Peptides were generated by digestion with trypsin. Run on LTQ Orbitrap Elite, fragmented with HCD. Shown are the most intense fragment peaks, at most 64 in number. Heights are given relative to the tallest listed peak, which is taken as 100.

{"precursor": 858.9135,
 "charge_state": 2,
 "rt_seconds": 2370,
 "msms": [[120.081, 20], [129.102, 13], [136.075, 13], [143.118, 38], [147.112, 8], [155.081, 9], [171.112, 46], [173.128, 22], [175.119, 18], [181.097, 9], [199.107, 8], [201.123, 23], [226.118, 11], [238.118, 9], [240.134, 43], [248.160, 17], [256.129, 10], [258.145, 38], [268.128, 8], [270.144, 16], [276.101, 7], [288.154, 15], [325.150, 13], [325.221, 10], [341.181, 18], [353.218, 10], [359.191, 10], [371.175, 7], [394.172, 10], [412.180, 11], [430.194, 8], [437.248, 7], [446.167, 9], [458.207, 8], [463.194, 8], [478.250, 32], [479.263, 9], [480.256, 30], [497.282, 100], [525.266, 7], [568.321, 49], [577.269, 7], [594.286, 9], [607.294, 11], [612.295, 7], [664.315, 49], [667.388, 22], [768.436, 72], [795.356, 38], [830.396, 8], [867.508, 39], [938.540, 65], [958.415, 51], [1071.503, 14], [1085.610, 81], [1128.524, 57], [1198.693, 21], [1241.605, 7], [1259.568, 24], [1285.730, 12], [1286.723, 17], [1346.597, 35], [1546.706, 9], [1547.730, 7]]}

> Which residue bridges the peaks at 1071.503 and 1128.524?
Measured gap 57.021 versus residue mass 57.021: a match to glycine (G).

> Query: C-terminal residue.
Lysine (K).

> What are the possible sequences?
AVSLSMGLYMGETETK
Posterior probability: 0.99

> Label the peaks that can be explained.
129.102	y1-H2O
136.075	immonium Y
143.118	a2
147.112	y1
171.112	b2
240.134	b3-H2O
248.160	y2
258.145	b3
270.144	int. SLS-H2O
276.101	int. SMG
288.154	int. SLS
353.218	b4-H2O
359.191	y3-H2O
478.250	y4
607.294	y5
664.315	y6
795.356	y7
958.415	y8
1071.503	y9
1128.524	y10
1259.568	y11
1346.597	y12
1546.706	y14
Probably mixed in: SSGPTSLFAVTVAPPGAR (2+, m/z 857.96): y1 175.119, b5 430.194, y5 497.282, y6 568.321, y7 667.388, y8 768.436, y9 867.508, y10 938.540, y11 1085.610, y12 1198.693, y13 1285.730